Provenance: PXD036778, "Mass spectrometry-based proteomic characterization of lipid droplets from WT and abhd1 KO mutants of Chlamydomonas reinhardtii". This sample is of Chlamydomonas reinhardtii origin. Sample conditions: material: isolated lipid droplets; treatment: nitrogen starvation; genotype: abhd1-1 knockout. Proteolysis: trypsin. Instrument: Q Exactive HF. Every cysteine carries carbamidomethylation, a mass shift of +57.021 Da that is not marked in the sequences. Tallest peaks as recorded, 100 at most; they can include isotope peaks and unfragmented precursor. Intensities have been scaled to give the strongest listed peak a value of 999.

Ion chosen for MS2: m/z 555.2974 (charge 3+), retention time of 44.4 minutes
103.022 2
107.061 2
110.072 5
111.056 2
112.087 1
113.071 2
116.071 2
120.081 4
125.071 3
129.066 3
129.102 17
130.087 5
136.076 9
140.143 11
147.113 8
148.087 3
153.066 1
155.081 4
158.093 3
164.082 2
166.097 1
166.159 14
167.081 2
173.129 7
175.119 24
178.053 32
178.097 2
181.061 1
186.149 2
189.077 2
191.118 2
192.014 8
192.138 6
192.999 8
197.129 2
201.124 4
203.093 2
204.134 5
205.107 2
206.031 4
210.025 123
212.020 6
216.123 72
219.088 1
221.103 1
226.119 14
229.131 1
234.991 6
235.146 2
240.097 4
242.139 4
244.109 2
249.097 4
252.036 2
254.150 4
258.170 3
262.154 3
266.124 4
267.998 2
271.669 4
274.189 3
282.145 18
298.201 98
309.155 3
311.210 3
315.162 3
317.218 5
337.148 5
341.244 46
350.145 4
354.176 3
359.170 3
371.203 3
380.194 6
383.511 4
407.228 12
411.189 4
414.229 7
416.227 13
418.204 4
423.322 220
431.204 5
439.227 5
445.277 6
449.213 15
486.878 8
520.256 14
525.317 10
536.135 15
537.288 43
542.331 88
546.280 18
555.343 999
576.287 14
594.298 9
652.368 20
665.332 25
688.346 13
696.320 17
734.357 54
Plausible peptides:
1) QHTVAGASLEQPGALGK, probability 99%
PTMs: none | Monoisotopic mass: 1662.8689 Da | Mass error: +0.9 ppm | Backbone bonds with an ion: 8 of 16 | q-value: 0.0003 | From protein: intramembrane prenyl-peptidase Rce1 (CHLRE_01g042150v5, A0A2K3E7G3) | Organism: Chlamydomonas reinhardtii | Precursor neutral mass: 1662.870 Da | Stretches of unproven order: Q1-H2, T3-G6, S8-Q11, G13-A14
What each peak is: 110.072 = H immonium | 129.102 = y1-H2O | 130.087 = y1-NH3 | 147.113 = y1 | 204.134 = y2 | 226.119 = int(PGA) | 249.097 = b2-NH3 | 266.124 = b2 | 271.669 = y6 2+ | 317.218 = y3 | 350.145 = b3-NH3 | 354.176 = int(QPGA) | 445.277 = y5 | 449.213 = b4-NH3 | 520.256 = b5-NH3 | 542.331 = y6 | 576.287 = b6-H2O | 594.298 = b6 | 665.332 = b7 | 734.357 = b8-H2O